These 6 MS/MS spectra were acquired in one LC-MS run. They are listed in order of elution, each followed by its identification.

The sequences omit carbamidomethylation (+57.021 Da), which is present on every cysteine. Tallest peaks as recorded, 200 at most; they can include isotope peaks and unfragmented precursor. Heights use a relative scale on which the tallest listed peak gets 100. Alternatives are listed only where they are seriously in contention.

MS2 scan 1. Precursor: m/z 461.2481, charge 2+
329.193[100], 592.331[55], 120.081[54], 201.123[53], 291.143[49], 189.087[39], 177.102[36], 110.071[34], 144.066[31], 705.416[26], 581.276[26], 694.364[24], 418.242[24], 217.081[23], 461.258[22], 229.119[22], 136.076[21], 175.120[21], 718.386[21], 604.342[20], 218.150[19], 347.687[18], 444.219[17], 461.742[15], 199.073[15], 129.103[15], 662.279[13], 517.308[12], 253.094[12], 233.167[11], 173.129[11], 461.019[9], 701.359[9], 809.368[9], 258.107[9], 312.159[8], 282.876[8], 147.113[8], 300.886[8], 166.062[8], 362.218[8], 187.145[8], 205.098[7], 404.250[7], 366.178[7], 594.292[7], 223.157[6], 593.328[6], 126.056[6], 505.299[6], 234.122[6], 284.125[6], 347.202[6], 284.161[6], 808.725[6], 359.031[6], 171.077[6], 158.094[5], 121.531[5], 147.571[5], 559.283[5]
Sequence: DTLSTSVAK
Est. probability: 99%
Also possible: -
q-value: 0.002; Protein match: Alanine--glyoxylate aminotransferase 2, mitochondrial (AGXT2, Q9BYV1); Protein positions: 271-279; Measured neutral mass: 920.482 Da
Annotation: 129.103 y1-H2O; 147.113 y1; 189.087 a2; 199.073 b2-H2O; 201.123 y2-NH3; 217.081 b2; 218.150 y2; 312.159 b3-H2O; 404.250 y4; 505.299 y5; 592.331 y6; 593.328 y6 isotope; 705.416 y7

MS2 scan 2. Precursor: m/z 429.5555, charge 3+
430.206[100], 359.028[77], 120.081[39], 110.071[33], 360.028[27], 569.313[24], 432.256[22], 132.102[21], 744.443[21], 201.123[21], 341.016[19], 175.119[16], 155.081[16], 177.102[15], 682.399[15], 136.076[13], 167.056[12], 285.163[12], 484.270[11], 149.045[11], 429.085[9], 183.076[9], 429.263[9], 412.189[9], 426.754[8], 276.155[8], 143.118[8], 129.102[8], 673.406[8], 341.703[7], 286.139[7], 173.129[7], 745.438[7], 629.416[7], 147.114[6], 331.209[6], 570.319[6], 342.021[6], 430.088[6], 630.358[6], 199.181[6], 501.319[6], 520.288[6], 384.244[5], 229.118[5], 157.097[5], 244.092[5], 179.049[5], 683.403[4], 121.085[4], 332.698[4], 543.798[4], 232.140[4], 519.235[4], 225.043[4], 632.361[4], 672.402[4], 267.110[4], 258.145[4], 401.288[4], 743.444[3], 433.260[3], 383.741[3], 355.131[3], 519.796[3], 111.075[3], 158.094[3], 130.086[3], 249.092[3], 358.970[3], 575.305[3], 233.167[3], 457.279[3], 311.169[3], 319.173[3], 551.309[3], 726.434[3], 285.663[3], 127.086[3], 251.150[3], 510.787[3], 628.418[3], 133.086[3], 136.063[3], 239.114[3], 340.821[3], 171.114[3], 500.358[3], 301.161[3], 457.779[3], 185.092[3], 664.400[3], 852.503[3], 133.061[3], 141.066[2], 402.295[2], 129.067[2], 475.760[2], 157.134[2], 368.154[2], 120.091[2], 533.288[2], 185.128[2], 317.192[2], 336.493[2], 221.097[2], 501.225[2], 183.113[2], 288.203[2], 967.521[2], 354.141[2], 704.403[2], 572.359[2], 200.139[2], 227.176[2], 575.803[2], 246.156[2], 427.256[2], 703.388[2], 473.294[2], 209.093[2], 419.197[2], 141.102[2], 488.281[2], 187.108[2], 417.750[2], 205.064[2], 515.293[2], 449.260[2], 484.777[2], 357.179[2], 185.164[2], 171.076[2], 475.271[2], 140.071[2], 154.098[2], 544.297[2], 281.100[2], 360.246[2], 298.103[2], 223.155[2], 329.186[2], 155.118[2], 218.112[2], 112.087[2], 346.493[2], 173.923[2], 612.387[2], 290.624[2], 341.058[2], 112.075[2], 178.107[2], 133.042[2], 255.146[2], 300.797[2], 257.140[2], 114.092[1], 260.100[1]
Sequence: M(ox)TADGILHTVGR
Est. probability: 99%
Also possible: -
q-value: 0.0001; Protein match: Solute carrier family 22 member 11 (SLC22A11, Q9NSA0); Protein positions: 462-473; Measured neutral mass: 1285.645 Da
Annotation: 110.071 imm H; 111.075 imm H isotope; 112.087 imm R-NH3; 158.094 y1-NH3; 175.119 y1; 185.092 b2-CH4SO; 221.097 a2; 232.140 y2; 244.092 int ADG; 249.092 b2; 258.145 int TVG; 276.155 y5-H2O(2+); 285.163 y5(2+); 285.663 y5(2+) isotope; 286.139 int DGI; 331.209 y3; 332.698 y6-H2O(2+); 341.703 y6(2+); 357.179 int ADGI; 417.750 y8-H2O(2+); 419.197 b8-H2O(2+); 426.754 y8(2+); 427.256 y8(2+) isotope; 432.256 y4; 433.260 y4 isotope; 475.271 y9-H2O(2+); 475.760 y9-NH3(2+); 484.270 y9(2+); 510.787 y10-H2O(2+); 551.309 y5-H2O; 569.313 y5; 570.319 y5 isotope; 682.399 y6; 683.403 y6 isotope; 852.503 y8; 967.521 y9

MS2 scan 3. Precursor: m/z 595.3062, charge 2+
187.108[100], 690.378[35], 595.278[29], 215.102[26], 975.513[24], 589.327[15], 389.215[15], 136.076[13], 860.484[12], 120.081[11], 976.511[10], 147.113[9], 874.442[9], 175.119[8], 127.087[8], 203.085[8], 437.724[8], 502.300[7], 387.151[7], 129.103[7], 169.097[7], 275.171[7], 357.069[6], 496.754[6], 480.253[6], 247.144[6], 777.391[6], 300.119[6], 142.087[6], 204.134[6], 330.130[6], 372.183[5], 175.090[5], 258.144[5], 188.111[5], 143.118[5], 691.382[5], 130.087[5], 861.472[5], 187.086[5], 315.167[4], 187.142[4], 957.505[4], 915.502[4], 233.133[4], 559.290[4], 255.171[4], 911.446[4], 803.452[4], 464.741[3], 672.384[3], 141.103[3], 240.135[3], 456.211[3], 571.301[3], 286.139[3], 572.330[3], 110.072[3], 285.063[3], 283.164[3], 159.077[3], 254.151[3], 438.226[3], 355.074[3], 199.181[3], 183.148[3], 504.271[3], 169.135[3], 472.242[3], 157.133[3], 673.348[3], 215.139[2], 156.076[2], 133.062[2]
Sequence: DVDGLTSINAGK
Est. probability: 99%
Also possible: -
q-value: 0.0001; Protein match: C-1-tetrahydrofolate synthase, cytoplasmic (MTHFD1, P11586); Protein positions: 123-134; Measured neutral mass: 1188.598 Da
Annotation: 129.103 y1-H2O; 130.087 y1-NH3; 147.113 y1; 187.108 a2; 188.111 a2 isotope; 204.134 y2; 215.102 b2; 215.139 int LT; 258.144 y3-NH3; 275.171 y3; 286.139 int DGL; 315.167 int SIN; 330.130 b3; 372.183 y4-NH3; 387.151 b4; 389.215 y4; 502.300 y5; 589.327 y6; 673.348 y7-NH3; 690.378 y7; 691.382 y7 isotope; 860.484 y9; 957.505 y10-H2O; 975.513 y10; 976.511 y10 isotope

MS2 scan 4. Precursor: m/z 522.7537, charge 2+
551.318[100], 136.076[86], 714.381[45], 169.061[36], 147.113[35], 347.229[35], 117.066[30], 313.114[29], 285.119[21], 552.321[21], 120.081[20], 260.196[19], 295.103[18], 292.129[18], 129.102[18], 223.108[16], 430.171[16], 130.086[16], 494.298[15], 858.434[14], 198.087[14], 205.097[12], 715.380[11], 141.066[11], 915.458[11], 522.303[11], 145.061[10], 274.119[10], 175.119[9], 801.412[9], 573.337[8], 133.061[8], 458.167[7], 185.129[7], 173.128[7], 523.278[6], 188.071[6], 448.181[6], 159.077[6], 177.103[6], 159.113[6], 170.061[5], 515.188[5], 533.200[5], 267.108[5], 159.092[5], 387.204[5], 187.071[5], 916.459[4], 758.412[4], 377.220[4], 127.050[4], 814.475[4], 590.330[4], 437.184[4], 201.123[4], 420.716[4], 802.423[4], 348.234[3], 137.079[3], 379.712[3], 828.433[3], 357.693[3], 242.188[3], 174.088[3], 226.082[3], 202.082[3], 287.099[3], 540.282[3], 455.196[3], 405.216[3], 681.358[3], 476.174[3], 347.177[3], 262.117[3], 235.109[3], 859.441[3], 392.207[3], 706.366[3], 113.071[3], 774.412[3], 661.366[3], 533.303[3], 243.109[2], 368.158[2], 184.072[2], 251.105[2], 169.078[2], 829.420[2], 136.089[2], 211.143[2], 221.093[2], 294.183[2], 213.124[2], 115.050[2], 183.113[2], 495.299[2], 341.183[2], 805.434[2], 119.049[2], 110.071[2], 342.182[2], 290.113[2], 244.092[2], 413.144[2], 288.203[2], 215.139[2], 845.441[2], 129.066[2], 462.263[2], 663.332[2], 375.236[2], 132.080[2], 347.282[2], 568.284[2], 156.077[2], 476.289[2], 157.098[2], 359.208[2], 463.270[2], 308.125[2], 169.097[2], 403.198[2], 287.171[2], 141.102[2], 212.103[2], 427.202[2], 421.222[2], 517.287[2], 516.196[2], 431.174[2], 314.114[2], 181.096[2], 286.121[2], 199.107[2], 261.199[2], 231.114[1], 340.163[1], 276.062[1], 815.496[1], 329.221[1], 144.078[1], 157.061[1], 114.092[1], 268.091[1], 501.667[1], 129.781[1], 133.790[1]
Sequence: EGGSYGFSLK
Est. probability: 99%
Also possible: -
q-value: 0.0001; Protein match: Na(+)/H(+) exchange regulatory cofactor NHE-RF3 (PDZK1, Q5T2W1); Protein positions: 141-150; Measured neutral mass: 1043.493 Da
Annotation: 115.050 int GG; 117.066 int GS-CO; 120.081 imm F; 127.050 int GS-H2O; 129.102 y1-H2O; 130.086 y1-NH3; 136.076 imm Y; 137.079 imm Y isotope; 145.061 int GS; 147.113 y1; 159.077 a2; 169.061 b2-H2O; 173.128 int SL-CO; 177.103 int GF-CO; 183.113 int SL-H2O; 184.072 int GGS-H2O; 187.071 b2; 201.123 int SL; 202.082 int GGS; 205.097 int GF; 221.093 int YG; 226.082 b3-H2O; 235.109 int FS; 242.188 y2-H2O; 244.092 b3; 260.196 y2; 261.199 y2 isotope; 274.119 int GFS-H2O; 290.113 int GSY-H2O; 292.129 int GFS; 308.125 int GSY; 313.114 b4-H2O; 329.221 y3-H2O; 347.229 y3; 348.234 y3 isotope; 357.693 y6(2+); 368.158 int YGF; 392.207 y7-H2O(2+); 405.216 int GFSL; 420.716 y8-H2O(2+); 476.174 b5-H2O; 476.289 y4-H2O; 494.298 y4; 495.299 y4 isotope; 533.200 b6-H2O; 533.303 y5-H2O; 551.318 y5; 552.321 y5 isotope; 714.381 y6; 715.380 y6 isotope; 801.412 y7; 858.434 y8; 859.441 y8 isotope; 915.458 y9; 916.459 y9 isotope

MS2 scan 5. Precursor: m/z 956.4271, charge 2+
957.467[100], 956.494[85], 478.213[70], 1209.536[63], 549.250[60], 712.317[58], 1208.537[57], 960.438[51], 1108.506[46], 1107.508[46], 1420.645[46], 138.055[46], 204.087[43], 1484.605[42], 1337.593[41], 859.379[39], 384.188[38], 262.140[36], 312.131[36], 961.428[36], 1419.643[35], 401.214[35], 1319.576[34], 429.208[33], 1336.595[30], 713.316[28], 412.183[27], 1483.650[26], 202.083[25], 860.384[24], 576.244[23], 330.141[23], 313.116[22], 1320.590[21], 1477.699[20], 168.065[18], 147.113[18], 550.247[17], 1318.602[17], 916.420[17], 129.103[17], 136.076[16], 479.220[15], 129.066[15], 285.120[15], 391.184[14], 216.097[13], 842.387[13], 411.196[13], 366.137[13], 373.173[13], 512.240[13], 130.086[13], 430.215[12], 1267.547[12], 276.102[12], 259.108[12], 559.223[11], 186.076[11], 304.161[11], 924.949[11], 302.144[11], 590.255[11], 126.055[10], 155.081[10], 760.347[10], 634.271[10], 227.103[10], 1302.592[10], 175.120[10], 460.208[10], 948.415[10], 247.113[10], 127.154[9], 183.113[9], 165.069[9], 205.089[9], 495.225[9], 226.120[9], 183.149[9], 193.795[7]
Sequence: AGSNVM(ox)QTFTFYASEDK
Est. probability: 99%
Also possible: -
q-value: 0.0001; Protein match: Betaine--homocysteine S-methyltransferase 1 (BHMT, Q93088); Protein positions: 66-82; Measured neutral mass: 1910.840 Da
Annotation: 129.066 b2; 129.103 y1-H2O; 130.086 y1-NH3; 136.076 imm Y; 147.113 y1; 202.083 int SN; 216.097 b3; 247.113 int VM(ox); 262.140 y2; 276.102 int M(ox)Q; 302.144 a4; 312.131 b4-H2O; 313.116 b4-NH3; 330.141 b4; 373.173 y3-H2O; 391.184 y3; 401.214 a5; 411.196 b5-H2O; 412.183 b5-NH3; 429.208 b5; 430.215 b5 isotope; 460.208 y4-H2O; 478.213 y4; 479.220 y4 isotope; 549.250 y5; 559.223 b6-NH3; 576.244 b6; 712.317 y6; 713.316 y6 isotope; 859.379 y7; 860.384 y7 isotope; 960.438 y8; 1107.508 y9; 1108.506 y9 isotope; 1208.537 y10; 1209.536 y10 isotope; 1318.602 y11-H2O; 1319.576 y11-NH3; 1320.590 y11-NH3 isotope; 1336.595 y11; 1337.593 y11 isotope; 1419.643 y12-CH4SO; 1420.645 y12-CH4SO isotope; 1483.650 y12

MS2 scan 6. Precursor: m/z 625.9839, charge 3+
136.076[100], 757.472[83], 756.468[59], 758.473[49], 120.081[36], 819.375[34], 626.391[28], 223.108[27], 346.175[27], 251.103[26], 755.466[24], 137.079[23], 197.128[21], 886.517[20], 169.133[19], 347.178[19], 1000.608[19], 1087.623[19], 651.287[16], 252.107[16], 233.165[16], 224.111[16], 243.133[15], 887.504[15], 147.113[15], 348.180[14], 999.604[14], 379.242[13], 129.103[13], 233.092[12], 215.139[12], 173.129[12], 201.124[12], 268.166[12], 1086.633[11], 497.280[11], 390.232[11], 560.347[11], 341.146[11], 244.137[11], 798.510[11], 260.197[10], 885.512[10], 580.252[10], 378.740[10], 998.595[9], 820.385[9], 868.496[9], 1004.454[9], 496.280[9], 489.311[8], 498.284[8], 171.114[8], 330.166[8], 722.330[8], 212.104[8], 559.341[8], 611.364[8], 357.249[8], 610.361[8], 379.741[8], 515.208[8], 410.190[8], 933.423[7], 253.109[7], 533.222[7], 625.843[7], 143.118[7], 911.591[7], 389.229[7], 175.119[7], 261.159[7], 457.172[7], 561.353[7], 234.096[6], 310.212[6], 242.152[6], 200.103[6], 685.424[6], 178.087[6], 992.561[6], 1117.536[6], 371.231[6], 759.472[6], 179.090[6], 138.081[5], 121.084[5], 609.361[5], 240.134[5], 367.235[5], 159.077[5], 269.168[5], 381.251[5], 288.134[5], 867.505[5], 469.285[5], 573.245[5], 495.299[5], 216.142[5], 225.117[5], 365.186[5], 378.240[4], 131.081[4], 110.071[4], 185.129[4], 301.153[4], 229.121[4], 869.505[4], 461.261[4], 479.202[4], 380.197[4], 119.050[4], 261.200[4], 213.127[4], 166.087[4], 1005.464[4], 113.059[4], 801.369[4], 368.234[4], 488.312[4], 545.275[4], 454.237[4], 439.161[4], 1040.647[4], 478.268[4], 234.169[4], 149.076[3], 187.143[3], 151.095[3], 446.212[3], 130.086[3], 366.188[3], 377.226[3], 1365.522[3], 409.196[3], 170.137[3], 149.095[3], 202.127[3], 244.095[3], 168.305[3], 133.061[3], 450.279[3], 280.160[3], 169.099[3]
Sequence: ASFSAVPVLANPAATSGCR
Est. probability: 90%
Also possible: -
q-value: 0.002; Protein match: N-acyl-aromatic-L-amino acid amidohydrolase (carboxylate-forming) (ACY3, Q96HD9); Protein positions: 44-62; Measured neutral mass: 1874.930 Da
Annotation: 120.081 imm F; 121.084 imm F isotope; 131.081 a2; 159.077 b2; 175.119 y1; 288.134 b3-H2O; 410.190 y8(2+); 479.202 y4; 545.275 b6-H2O; 580.252 y5; 651.287 y6; 722.330 y7; 801.369 y8-H2O; 819.375 y8; 820.385 y8 isotope; 933.423 y9; 1004.454 y10; 1005.464 y10 isotope; 1117.536 y11

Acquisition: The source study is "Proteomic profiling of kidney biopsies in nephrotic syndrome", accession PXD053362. The sample derives from Homo sapiens. Kidney biopsies from children and adults with idiopathic nephrotic syndrome, classified as minimal change disease or focal segmental glomerulosclerosis across three age groups, were laser-microdissected into glomeruli and tubulointerstitium and analysed by label-free proteomics. The aim was to find proteomic patterns related to histological pattern and age. Sample details: material: laser-microdissected kidney biopsy tissue (FFPE); clinical group: idiopathic nephrotic syndrome. Digest: trypsin. Instrument: Orbitrap Exploris 480, HCD.